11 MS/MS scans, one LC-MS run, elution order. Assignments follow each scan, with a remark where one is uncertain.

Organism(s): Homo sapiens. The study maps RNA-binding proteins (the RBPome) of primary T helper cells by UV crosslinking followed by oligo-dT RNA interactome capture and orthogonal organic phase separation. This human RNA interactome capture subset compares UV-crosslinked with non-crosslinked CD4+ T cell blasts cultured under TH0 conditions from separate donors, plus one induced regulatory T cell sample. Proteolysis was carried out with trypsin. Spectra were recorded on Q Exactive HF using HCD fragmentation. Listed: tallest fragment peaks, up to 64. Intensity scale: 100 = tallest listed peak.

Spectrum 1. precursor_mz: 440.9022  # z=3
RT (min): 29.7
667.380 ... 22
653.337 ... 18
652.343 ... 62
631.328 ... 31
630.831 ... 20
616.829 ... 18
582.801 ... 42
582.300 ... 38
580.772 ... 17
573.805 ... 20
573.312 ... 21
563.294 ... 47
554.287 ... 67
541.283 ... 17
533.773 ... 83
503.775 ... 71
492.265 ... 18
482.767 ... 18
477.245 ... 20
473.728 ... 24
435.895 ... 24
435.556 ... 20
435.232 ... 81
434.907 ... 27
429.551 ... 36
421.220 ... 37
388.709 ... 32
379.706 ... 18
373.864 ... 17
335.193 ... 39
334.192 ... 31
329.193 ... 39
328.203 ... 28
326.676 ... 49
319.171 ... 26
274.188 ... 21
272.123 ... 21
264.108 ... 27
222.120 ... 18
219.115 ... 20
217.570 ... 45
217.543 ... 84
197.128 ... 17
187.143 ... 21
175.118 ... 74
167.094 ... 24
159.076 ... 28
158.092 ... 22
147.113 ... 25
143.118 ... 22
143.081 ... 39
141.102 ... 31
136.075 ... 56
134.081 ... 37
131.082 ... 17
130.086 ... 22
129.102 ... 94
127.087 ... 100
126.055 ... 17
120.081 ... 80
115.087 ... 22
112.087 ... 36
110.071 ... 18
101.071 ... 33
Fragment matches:
  175.12 y1 +R
  563.29 y4 +PQY
  554.29 y8++
  379.71 b5++
  492.27 b7++ +PQ
  158.09 y1-NH3
  435.23 precursor-NH3+++
  101.07 immonium Q
  112.09 immonium R-NH3
  136.08 immonium Y
Putative peptide: [+57.0215]-RPQYRPQYR, probability 40%

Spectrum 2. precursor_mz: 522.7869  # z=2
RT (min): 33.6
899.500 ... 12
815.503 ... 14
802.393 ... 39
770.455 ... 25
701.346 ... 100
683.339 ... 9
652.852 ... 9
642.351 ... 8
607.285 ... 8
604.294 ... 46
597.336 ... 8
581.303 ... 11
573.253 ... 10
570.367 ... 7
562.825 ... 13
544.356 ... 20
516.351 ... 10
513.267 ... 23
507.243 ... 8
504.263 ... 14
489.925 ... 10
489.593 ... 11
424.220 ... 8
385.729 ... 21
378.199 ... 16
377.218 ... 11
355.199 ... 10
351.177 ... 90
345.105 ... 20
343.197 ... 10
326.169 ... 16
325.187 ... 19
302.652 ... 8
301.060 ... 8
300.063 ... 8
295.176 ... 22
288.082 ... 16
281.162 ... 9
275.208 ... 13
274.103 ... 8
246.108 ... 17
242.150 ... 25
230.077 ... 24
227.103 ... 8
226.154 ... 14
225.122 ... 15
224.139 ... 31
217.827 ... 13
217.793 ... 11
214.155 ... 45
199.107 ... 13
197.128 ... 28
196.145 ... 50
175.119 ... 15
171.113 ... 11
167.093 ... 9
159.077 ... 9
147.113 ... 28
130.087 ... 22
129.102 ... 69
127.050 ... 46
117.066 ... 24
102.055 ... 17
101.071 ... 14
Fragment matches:
  147.11 y1 +K
  275.21 y2 +K
  815.50 y7
  230.08 b2 +[+57.0215]-GD
  345.11 b3 +D
  129.10 y1-H2O
  130.09 y1-NH3
  570.37 y5-NH3
  101.07 immonium Q
Putative peptide: [+57.0215]-GDDLQAIKK, probability 20% or GD[+57.0215]DLQAIKK, probability 20%
The doubt is over which residue is modified.

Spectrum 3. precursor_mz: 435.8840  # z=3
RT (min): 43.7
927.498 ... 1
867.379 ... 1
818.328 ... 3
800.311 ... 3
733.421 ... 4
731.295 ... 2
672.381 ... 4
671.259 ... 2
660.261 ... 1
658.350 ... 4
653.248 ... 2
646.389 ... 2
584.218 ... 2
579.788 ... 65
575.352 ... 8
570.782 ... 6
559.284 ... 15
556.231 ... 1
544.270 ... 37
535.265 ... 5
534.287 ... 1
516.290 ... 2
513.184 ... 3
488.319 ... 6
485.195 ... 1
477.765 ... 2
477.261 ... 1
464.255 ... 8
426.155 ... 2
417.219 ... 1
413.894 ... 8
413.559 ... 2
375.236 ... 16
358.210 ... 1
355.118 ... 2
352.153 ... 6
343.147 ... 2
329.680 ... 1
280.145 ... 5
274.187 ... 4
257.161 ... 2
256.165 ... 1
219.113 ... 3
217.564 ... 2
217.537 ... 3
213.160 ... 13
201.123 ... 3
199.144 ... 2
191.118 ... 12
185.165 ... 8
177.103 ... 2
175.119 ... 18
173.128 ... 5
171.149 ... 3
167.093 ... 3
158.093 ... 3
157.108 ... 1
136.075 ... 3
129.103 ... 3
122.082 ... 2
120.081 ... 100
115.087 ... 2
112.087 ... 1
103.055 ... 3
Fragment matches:
  175.12 y1 +R
  274.19 y2 +V
  375.24 y3 +T
  488.32 y4 +L
  575.35 y5 +S
  646.39 y6 +A
  733.42 y7 +S
  927.50 y8 +H[+57.0215]
  464.26 y8++
  544.27 y9++ +C[+57.0215]
  579.79 y10++ +A
  219.11 b2 +FA
  660.26 b5 +C[+57.0215]H[+57.0215]S
  731.30 b6 +A
  818.33 b7 +S
  157.11 y1-H2O
  158.09 y1-NH3
  257.16 y2-NH3
  358.21 y3-NH3
  535.27 y9-H2O++
  570.78 y10-H2O++
  800.31 b7-H2O
  191.12 a2
  173.13 int. SL-CO
  201.12 int. SL
  355.12 int. C[+57.0215]H[+57.0215]
  426.16 int. AC[+57.0215]H[+57.0215]
  513.18 int. AC[+57.0215]H[+57.0215]S
  112.09 immonium R-NH3
  120.08 immonium F
Putative peptide: FAC[+57.0215]H[+57.0215]SASLTVR, probability 90%
Formula: C55H88N18O17S
Explained intensity: 74%
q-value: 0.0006
Source protein: Non-POU domain-containing octamer-binding protein (NONO, Q15233)
Order not shown by the fragments: none

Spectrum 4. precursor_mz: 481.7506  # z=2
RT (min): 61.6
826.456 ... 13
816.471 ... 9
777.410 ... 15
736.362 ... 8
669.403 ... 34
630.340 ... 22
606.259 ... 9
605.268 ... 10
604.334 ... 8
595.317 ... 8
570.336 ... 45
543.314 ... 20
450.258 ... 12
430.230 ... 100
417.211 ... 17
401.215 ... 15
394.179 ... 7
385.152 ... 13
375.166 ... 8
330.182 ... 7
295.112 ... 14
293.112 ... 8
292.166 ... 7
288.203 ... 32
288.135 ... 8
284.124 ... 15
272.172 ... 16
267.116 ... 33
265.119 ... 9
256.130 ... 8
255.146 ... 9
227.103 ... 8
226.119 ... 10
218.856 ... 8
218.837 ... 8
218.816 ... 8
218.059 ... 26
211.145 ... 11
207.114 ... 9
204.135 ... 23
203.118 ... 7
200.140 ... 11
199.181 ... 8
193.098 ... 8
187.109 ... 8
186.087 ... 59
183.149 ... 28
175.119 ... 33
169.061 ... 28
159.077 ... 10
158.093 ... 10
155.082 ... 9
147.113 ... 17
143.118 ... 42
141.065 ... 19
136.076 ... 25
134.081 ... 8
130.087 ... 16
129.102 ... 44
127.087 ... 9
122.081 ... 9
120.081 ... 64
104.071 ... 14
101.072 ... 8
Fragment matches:
  147.11 y1 +K
  430.23 y3 +PE[+57.0215]
  543.31 y4 +L
  630.34 y5 +S
  777.41 y6 +F
  186.09 b2 +AN
  129.10 y1-H2O
  130.09 y1-NH3
  169.06 b2-NH3
  158.09 a2
  120.08 immonium F
Putative peptide: ANFSLPE[+57.0215]K, probability 75%

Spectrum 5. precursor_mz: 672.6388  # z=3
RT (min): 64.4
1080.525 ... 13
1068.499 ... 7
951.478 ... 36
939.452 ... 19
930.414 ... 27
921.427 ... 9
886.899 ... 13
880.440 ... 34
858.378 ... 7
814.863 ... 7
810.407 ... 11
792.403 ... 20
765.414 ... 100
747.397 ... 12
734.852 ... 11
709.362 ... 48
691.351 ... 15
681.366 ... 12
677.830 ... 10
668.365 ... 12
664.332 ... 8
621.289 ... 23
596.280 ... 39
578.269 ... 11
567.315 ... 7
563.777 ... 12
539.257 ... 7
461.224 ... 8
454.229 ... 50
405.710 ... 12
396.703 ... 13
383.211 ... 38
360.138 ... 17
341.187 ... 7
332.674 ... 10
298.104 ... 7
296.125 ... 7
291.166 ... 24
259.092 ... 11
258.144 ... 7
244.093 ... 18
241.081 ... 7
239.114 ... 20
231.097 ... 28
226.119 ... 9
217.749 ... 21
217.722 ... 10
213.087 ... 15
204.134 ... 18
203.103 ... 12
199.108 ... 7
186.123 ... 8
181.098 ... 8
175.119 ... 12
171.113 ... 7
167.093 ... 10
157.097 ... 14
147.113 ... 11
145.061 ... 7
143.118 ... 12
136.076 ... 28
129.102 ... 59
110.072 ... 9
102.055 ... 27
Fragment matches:
  175.12 y1 +R
  563.78 y10++
  621.29 y11++ +D
  677.83 y12++ +I
  734.85 y13++ +N
  814.86 y14++ +C[+57.0215]
  858.38 y15++ +S
  886.90 y16++ +G
  930.41 y17++ +S
  157.10 b2 +GV
  226.12 b3-H2O
  129.10 a2
  102.06 immonium E
Putative peptide: GVSGSC[+57.0215]NIDVVC[+57.0215]PEGD[-18.0106]GRR, probability 60% or GVSGSC[+57.0215]NIDVVC[+57.0215]PE[-18.0106]GDGRR, probability 25%
The doubt is over which residue is modified.
Source protein: Protease 1 (P15636)

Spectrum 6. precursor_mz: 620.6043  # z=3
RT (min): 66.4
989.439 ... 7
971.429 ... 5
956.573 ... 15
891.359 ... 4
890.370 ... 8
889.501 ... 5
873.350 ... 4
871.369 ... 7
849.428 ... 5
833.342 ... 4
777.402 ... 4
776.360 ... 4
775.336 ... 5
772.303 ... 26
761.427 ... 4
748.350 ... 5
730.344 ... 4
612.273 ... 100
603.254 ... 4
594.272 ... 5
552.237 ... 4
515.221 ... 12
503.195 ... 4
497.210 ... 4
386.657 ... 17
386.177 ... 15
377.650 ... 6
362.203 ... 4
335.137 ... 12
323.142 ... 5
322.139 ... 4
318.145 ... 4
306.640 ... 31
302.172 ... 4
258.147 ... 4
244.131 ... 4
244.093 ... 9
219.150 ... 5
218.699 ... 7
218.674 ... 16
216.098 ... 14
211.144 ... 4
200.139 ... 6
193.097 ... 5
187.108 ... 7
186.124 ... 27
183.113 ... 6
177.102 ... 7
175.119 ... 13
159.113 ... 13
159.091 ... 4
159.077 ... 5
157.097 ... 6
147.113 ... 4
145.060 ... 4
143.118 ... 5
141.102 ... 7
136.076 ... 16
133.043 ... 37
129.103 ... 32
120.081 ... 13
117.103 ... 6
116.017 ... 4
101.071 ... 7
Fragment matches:
  175.12 y1 +R
  386.18 y4 +GD[-18.0106]G
  515.22 y5 +E
  612.27 y6 +P
  306.64 y6++
  772.30 y7 +C[+57.0215]
  386.66 y7++
  871.37 y8 +V
  157.10 b2 +GV
  244.13 b3 +S
  775.34 b8
  890.37 b9 +D
  989.44 b10 +V
  497.21 y5-H2O
  377.65 y7-H2O++
  873.35 b9-NH3
  971.43 b10-H2O
  129.10 a2
  145.06 int. SG
  159.11 int. VS-CO
  187.11 int. VS
  503.20 int. C[+57.0215]NID
  133.04 immonium C(cam)
Putative peptide: GVSGSC[+57.0215]NIDVVC[+57.0215]PEGD[-18.0106]GR, probability 85%
Formula: C73H118N24O29S2
Explained intensity: 57%
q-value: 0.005
Source protein: Protease 1 (P15636)
Order not shown by the fragments: G1-V2, G4-I8, G15-G17

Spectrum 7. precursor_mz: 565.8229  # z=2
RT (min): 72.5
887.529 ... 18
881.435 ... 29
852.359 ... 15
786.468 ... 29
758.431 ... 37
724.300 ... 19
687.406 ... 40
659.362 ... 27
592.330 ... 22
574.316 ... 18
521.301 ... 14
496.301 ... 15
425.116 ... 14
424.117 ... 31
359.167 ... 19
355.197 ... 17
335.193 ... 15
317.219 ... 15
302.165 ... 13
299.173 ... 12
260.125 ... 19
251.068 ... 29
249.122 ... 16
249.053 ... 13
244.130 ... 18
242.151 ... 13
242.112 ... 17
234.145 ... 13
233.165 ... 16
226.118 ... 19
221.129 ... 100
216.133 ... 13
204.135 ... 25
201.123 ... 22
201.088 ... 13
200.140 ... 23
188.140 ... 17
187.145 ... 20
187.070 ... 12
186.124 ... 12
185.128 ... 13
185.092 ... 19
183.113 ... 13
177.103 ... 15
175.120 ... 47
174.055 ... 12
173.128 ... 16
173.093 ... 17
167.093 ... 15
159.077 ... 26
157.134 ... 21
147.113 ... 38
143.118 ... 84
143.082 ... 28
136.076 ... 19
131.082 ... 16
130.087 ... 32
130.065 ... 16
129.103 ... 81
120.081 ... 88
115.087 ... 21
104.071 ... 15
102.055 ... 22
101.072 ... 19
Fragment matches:
  147.11 y1 +K
  574.32 y4 +QE[+57.0215]L
  687.41 y5 +L
  786.47 y6 +V
  887.53 y7 +T
  143.08 b2 +AA
  244.13 b3 +T
  129.10 y1-H2O
  130.09 y1-NH3
  521.30 y9-H2O++
  226.12 b3-H2O
  115.09 a2
  216.13 a3
  101.07 immonium Q
Putative peptide: AATTVLQE[+57.0215]LK, probability 45%

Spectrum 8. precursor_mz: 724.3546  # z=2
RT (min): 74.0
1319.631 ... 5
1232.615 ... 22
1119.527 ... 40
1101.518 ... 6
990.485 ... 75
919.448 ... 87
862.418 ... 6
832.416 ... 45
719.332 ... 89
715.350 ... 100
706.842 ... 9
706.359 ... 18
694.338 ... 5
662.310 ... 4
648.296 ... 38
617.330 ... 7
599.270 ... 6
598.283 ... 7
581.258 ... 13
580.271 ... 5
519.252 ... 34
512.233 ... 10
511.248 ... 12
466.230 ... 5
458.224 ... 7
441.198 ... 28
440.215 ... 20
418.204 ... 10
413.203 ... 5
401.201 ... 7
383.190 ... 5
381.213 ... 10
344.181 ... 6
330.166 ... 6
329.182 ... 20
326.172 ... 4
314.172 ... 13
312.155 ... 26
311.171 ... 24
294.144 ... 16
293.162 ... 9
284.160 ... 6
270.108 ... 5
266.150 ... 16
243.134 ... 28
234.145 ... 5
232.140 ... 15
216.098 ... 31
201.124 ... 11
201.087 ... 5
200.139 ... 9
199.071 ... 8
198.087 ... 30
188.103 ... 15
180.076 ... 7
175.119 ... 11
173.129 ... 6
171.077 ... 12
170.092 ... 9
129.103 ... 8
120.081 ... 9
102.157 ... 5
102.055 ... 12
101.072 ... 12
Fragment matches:
  175.12 y1 +R
  232.14 y2 +G
  418.20 y3 +E[+57.0215]
  519.25 y4 +T
  648.30 y5 +E
  719.33 y6 +A
  832.42 y7 +L
  919.45 y8 +S
  990.49 y9 +A
  1119.53 y10 +E
  1232.62 y11 +L
  216.10 b2 +QS
  329.18 b3 +L
  458.22 b4 +E
  1101.52 y10-H2O
  198.09 b2-H2O
  199.07 b2-NH3
  311.17 b3-H2O
  312.16 b3-NH3
  440.22 b4-H2O
  441.20 b4-NH3
  511.25 b5-H2O
  512.23 b5-NH3
  598.28 b6-H2O
  599.27 b6-NH3
  101.07 a1
  188.10 a2
  715.35 precursor-H2O++
  173.13 int. SL-CO
  201.09 int. EA
  201.12 int. SL
  243.13 int. LE
  314.17 int. LEA
  330.17 int. SLE
  401.20 int. SLEA
  102.06 immonium E
Putative peptide: QSLEASLAETE[+57.0215]GR, probability 90%
Formula: C58H98N18O25
Explained intensity: 80%
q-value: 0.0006
Source protein: Keratin, type I cytoskeletal 10 (KRT10, P13645)
Order not shown by the fragments: Q1-S2

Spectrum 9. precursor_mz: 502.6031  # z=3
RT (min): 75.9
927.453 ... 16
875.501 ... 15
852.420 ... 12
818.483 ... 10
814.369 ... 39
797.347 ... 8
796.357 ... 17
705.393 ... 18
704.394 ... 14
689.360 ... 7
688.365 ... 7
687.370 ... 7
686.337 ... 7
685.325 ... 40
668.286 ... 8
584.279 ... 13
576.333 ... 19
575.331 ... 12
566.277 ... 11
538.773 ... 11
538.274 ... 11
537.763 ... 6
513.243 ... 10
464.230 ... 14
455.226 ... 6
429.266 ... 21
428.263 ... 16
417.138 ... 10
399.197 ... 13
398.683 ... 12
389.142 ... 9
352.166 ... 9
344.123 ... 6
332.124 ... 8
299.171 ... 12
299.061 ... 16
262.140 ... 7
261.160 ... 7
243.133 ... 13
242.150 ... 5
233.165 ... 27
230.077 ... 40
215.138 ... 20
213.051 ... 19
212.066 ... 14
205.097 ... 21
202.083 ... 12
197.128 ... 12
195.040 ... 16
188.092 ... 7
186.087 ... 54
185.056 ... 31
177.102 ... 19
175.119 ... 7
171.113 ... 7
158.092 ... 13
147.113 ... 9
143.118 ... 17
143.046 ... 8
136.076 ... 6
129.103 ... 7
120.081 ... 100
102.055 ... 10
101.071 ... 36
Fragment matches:
  147.11 y1 +K
  689.36 y5
  852.42 y6 +Y
  243.13 b2 +EL
  129.10 y1-H2O
  538.27 y8-H2O++
  538.77 y8-NH3++
  102.06 a1
  215.14 a2
  101.07 immonium Q
  136.08 immonium Y
Putative peptide: ELAVQIYEE[+57.0215]ARK, probability 20% or ELAVQIYE[+57.0215]EARK, probability 20%
The doubt is over which residue is modified.

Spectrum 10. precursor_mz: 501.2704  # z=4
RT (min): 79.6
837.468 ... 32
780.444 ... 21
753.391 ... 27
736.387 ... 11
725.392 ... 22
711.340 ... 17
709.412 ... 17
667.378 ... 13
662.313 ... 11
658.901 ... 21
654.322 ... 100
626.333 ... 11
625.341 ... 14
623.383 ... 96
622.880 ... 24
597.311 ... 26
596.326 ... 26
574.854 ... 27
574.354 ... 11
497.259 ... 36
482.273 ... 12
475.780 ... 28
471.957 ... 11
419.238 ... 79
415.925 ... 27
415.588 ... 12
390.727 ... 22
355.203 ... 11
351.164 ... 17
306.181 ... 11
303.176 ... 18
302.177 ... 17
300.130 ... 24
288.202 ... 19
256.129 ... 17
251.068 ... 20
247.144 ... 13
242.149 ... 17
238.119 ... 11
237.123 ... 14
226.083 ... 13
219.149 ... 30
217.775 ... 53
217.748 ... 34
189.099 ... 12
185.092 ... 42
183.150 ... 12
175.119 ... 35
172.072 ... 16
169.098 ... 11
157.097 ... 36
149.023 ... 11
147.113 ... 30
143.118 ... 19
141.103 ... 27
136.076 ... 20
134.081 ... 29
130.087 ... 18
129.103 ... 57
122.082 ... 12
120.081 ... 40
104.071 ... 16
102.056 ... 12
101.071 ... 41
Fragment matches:
  175.12 y1 +R
  303.18 y2 +Q
  497.26 y3 +H[+57.0215]
  596.33 y4 +V
  709.41 y5 +L
  780.44 y6 +A
  390.73 y6++
  837.47 y7 +G
  419.24 y7++
  475.78 y8++ +L
  625.34 y11++ +GNQ
  482.27 b4
  654.32 b6 +DG
  753.39 b7 +V
  725.39 a7
  242.15 int. LGA
  300.13 int. GNQ
  101.07 immonium Q
Putative peptide: RPLDDGVGNQLGALVH[+57.0215]QR, probability 90%
Formula: C84H140N30O27
Explained intensity: 36%
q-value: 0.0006
Source protein: Far upstream element-binding protein 3 (FUBP3, Q96I24)
Order not shown by the fragments: R1-D4, D5-G6, G8-Q10

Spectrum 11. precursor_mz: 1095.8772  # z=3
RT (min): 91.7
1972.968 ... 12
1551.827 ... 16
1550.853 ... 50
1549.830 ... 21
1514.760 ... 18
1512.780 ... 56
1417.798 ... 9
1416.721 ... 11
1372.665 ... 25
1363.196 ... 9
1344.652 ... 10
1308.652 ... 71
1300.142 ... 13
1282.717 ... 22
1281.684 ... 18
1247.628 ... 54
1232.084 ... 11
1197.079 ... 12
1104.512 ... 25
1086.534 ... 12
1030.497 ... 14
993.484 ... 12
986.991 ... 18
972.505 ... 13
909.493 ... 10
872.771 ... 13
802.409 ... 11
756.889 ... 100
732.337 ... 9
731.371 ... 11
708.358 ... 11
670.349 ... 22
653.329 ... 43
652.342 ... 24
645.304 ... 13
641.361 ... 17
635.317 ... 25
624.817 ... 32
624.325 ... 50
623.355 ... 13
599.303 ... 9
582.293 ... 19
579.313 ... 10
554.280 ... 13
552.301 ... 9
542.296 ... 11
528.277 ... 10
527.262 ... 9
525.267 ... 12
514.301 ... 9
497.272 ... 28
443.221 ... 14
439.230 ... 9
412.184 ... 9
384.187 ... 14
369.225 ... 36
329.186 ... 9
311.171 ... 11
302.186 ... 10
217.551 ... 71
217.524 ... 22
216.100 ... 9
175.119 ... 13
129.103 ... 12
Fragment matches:
  175.12 y1 +R
  369.23 y3 +PP
  731.37 y6 +NTF
  527.26 y8++ +H[+57.0215]Q
  1247.63 y10 +PP
  624.33 y10++
  708.36 y12++ +PA
  1512.78 y13 +P
  756.89 y13++
  1308.65 y24++
  1372.67 y26++ +GA
  542.30 b6
  599.30 b7 +G
  670.35 b8 +A
  1300.14 y24-NH3++
  412.18 b5-NH3
  525.27 b6-NH3
  582.29 b7-NH3
  652.34 b8-H2O
  653.33 b8-NH3
  129.10 a2
  514.30 a6
  216.10 int. TN
  732.34 int. PPH[+57.0215]QNT
Putative peptide: VGGTNLGAPGAFGQSPFSQPPAPPH[+57.0215]QNTFPPR, probability 40%